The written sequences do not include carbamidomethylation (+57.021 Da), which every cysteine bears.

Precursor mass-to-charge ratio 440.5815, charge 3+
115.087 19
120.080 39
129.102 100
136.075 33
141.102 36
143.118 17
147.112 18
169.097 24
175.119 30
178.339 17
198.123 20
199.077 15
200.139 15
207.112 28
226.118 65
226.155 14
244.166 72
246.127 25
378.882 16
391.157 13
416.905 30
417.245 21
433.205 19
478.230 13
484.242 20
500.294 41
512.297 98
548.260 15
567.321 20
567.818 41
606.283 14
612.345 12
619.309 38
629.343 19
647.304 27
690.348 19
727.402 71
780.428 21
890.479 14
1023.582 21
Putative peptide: APQPAKPKEEPK (prob. 0.90)
Chemical formula: C59H98N16O18; Matched intensity: 48%; Bonds covered: 6 of 11; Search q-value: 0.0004; Measured neutral mass: 1318.723 Da; Order taken from the database: P4-K6, P7-E10
Ions assigned:
mz,ion
147.112,y(1)
244.166,y(2)
727.402,y(6)
1023.582,y(9)
512.297,y(9)²⁺
416.905,y(11)³⁺
169.097,b(2)
129.102,y(1)-H2O
226.155,y(2)-H2O
484.242,y(4)-H2O
612.345,y(5)-H2O
567.321,y(10)-H2O²⁺
567.818,y(10)-NH3²⁺
141.102,a(2)

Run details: organism=Arabidopsis thaliana. Anti-FLAG immunoprecipitation; reduction with DTT, acrylamide alkylation, FASP trypsin digestion; nanoLC (EASY-nLC 1200, C18) coupled to Orbitrap Fusion Lumos, HCD data-dependent MS/MS; Proteome Discoverer/Mascot search with lysine ubiquitination. Sample details: treatment: anti-FLAG immunoprecipitation. The proteins were cleaved with trypsin. Acquisition: HCD on Orbitrap Fusion Lumos.